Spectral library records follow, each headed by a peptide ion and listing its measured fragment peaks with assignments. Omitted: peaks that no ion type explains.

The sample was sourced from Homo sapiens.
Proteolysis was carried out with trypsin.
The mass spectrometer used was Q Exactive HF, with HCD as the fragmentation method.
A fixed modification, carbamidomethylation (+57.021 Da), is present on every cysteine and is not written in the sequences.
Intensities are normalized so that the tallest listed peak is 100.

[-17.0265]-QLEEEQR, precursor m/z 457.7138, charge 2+
175.119 (rel. 76) = y1+
197.128 (rel. 100) = a2+
225.123 (rel. 26) = b2+
286.151 (rel. 14) = y2-NH3+
303.178 (rel. 48) = y2+
432.220 (rel. 43) = y3+
543.251 (rel. 16) = y4-H2O+
561.263 (rel. 49) = y4+
672.295 (rel. 21) = y5-H2O+
690.305 (rel. 26) = y5+
Match confidence: 99%

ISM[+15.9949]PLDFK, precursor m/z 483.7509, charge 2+
120.081 (rel. 100) = imm F
129.102 (rel. 82) = y1-H2O+
130.086 (rel. 37) = y1-NH3+
147.113 (rel. 63) = y1+
173.128 (rel. 26) = a2+
201.123 (rel. 19) = b2+
294.181 (rel. 37) = y2+
326.171 (rel. 41) = PLD internal
409.208 (rel. 21) = y3+
619.345 (rel. 65) = y5+
789.415 (rel. 20) = y7-CH4SO+
853.413 (rel. 19) = y7+
Match confidence: 99%